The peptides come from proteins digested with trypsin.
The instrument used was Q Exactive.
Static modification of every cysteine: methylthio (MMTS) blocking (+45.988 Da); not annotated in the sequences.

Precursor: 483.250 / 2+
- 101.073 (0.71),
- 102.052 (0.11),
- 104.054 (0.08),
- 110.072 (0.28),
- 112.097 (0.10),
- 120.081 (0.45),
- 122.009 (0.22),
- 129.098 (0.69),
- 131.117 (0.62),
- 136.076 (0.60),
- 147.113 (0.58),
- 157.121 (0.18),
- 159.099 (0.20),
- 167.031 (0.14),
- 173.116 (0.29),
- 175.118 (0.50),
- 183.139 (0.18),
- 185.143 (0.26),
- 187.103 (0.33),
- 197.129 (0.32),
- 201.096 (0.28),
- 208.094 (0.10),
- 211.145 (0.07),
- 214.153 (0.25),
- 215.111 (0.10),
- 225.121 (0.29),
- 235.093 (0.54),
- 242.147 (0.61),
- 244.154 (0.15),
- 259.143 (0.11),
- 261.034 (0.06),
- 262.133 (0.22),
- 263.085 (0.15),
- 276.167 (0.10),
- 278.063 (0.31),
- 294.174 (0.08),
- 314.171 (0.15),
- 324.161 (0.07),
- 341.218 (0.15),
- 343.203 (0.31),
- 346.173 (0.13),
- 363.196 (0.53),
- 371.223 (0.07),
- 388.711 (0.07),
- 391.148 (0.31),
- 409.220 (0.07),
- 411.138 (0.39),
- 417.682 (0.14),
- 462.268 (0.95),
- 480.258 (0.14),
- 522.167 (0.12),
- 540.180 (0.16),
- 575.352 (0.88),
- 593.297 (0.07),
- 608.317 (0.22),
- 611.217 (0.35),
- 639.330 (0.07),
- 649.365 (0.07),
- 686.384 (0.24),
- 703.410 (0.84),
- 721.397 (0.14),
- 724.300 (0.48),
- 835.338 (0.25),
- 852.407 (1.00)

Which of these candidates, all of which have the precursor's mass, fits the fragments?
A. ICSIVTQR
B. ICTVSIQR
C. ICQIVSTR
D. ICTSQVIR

Option: C; peptide: ICQIVSTR. The b and y ion matches total 4 for A, 4 for B, 9 for C and 4 for D.

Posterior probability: 99%
Annotation:
175.118	y1+
235.093	a2+
259.143	y2-NH3+
263.085	b2+
276.167	y2+
341.218	QIV internal
343.203	y6-H2O++
346.173	y3-NH3+
363.196	y3+
391.148	b3+
462.268	y4+
575.352	y5+
686.384	y6-NH3+
703.410	y6+
852.407	y7+
Looks chimeric with: LQLAECDK [z=2] - y1+ 147.113, y3+ 411.138, y4+ 540.180, y5+ 611.217, y6+ 724.300